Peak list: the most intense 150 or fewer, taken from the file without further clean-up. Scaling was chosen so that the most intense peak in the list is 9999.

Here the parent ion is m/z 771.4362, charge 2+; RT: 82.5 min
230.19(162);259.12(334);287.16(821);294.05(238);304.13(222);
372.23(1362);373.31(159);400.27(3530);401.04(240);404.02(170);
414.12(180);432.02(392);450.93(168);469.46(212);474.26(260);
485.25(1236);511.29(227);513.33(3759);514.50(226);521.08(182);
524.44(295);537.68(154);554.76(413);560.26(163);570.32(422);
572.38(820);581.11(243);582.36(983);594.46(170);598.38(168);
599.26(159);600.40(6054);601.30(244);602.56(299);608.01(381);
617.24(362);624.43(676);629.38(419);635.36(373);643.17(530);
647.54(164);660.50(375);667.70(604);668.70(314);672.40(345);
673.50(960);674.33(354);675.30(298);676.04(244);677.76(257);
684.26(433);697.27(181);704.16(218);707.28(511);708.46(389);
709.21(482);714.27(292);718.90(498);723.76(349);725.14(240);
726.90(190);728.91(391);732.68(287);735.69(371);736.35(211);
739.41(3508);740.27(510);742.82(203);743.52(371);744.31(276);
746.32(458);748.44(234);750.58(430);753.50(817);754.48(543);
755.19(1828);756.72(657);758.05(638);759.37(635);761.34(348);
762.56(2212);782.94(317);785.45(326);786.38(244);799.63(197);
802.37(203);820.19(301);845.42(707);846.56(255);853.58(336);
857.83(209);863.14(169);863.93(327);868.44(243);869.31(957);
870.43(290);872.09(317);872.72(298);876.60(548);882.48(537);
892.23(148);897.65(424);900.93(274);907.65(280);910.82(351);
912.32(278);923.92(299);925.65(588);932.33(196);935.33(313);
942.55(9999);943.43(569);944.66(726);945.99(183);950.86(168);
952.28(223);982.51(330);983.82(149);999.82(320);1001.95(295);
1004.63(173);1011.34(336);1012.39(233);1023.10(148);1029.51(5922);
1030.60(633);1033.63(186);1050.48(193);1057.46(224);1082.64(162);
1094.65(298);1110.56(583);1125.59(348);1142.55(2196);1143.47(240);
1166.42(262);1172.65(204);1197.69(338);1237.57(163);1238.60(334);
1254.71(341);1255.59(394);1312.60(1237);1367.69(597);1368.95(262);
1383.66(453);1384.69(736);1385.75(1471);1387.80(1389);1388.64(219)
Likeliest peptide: (+229.16)-GLLSPPMGQSGLR (confidence 0.99)
PTMs: a TMT 6/10/11-plex tag on the N-terminus
Matched intensity: 49%
Bond coverage: 12 of 12
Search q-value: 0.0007
Species: Homo sapiens
Neutral mass: 1540.858 Da
Annotation: a1 = 259.12; b1 = 287.16; a2 = 372.23; b2 = 400.27; a3 = 485.25; b3 = 513.33; b3 13C = 514.50; a4 = 572.38; b4-H2O = 582.36; b4 = 600.40; b4 13C = 601.30; y6 = 617.24; y7 = 748.44; p-H2O^2 = 762.56; y8 = 845.42; y8 13C = 846.56; y9 = 942.55; y9 13C = 943.43; b8 = 982.51; y10 = 1029.51; y10 13C = 1030.60; b9 = 1110.56; y11-NH3 = 1125.59; y11 = 1142.55; y11 13C = 1143.47; b10 = 1197.69; b11 = 1254.71; y12 = 1255.59; b12 = 1367.69

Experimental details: Sampled organism(s): Homo sapiens. The proteins underwent trypsin digestion. Setup: Orbitrap Fusion Lumos, CID. Low-resolution MS/MS; allow 0.5 m/z on fragment masses.